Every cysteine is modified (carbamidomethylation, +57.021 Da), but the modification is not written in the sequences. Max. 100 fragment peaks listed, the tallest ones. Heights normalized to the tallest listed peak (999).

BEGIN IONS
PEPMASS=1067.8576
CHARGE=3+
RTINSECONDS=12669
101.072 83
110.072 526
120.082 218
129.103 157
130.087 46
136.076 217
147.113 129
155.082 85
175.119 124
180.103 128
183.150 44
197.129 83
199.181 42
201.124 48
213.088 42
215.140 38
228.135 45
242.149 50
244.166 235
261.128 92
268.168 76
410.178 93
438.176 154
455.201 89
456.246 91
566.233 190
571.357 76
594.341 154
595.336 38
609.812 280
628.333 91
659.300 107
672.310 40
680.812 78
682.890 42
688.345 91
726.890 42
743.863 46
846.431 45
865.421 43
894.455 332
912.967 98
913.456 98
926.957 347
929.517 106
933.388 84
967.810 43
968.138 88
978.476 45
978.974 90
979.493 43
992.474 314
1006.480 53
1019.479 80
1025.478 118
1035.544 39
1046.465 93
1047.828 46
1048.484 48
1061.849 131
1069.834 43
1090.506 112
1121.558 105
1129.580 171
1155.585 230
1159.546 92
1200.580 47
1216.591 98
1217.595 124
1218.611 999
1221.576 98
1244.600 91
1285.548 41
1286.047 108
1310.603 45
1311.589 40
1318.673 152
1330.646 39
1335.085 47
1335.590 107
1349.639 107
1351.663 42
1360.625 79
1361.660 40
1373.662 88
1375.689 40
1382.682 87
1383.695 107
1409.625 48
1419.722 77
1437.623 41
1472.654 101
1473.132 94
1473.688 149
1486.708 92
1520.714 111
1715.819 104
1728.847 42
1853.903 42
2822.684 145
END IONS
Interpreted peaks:
147.113	y1
594.341	y4
1121.558	y9
1218.611	y10
609.812	y10^2
1349.639	y11
1486.708	y12
743.863	y12^2
1728.847	y14
1318.673	y22^2
1382.682	y23^2
438.176	b4
566.233	b5
933.388	b8
1046.465	b9
1159.546	b10
1360.625	b12
680.812	b12^2
1473.688	b13
1715.819	b15
926.957	b16^2
992.474	b17^2
129.103	y1-H2O
130.087	y1-NH3
1006.480	y8-H2O
1200.580	y10-H2O
912.967	y15-NH3^2
1373.662	y23-H2O^2
672.310	b12-NH3^2
410.178	a4
1061.849	p-H2O^3
201.124	int. SI
228.135	int. LN
101.072	immonium Q
110.072	immonium H
120.082	immonium F
136.076	immonium Y
ID: ANDHQGFYLLNSIIEHMPPESVDQYRK (99%)
Modified residues: none
Molecular formula: C142H213N39O44S
Calculated mass: 3200.5349 Da
Share of listed intensity explained: 52%
Order not shown by the fragments: A1-H4, G6-Y8, N11-S12, I14-E15, P19-D23, Q24-R26

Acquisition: The biological source of the sample is Homo sapiens. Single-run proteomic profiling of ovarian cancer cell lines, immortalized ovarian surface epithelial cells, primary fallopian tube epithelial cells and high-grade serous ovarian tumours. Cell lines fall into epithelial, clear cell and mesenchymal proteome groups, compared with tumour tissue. Recorded for this sample: material: cell line; clinical group: cervical cancer; strain: ME180C13. The digesting enzyme was trypsin. Fragmented by HCD.